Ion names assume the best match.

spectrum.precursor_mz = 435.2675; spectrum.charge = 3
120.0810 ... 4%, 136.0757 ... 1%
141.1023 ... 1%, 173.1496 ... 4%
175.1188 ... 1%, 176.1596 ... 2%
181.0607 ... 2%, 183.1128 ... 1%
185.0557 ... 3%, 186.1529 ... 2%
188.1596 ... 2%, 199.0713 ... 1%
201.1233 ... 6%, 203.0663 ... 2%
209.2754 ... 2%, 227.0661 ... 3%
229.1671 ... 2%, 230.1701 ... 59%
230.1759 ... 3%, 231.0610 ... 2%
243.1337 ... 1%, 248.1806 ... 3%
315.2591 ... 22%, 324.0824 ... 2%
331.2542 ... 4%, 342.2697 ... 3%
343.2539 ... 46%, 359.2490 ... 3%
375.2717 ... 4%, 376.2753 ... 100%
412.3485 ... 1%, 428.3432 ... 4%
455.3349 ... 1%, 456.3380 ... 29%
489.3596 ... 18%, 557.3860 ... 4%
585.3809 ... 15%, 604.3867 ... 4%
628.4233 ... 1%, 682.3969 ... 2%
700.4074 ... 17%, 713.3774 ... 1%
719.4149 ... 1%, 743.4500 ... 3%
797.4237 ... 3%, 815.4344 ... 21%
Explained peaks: 376.2753 -> y1 +K[TMT6plex], 489.3596 -> y2 +L, 604.3867 -> y3 +D, 719.4149 -> y4 +D, 343.2539 -> b1 +[TMT6plex]-I, 456.3380 -> b2 +L, 585.3809 -> b3 +E, 700.4074 -> b4 +D, 815.4344 -> b5 +D, 359.2490 -> y1-NH3, 682.3969 -> b4-H2O, 797.4237 -> b5-H2O, 315.2591 -> a1, 428.3432 -> a2, 557.3860 -> a3, 203.0663 -> int(DD-CO), 231.0610 -> int(DD), 243.1337 -> int(LE), 230.1701 -> cleaved tag
Peptide matches:
1) [TMT6plex]-ILEDDLK[TMT6plex]: 0.99
Modifications: a TMT 6/10/11-plex tag on the N-terminus and a TMT 6/10/11-plex tag on K7 | Molecular formula: C53[13C]8H104N10[15N]2O18 | Calculated mass: 1302.7801 Da | Bond coverage: 6 of 6 | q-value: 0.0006 | Protein's organism: Homo sapiens | Order not shown by the fragments: none

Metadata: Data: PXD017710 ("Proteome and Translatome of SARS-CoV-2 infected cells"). In terms of species, the sample is from Homo sapiens. Sample details: run type: fraction series; material: cells; fraction: 3. The digestion used trypsin. Fragmentation: HCD; instrument: Q Exactive HF.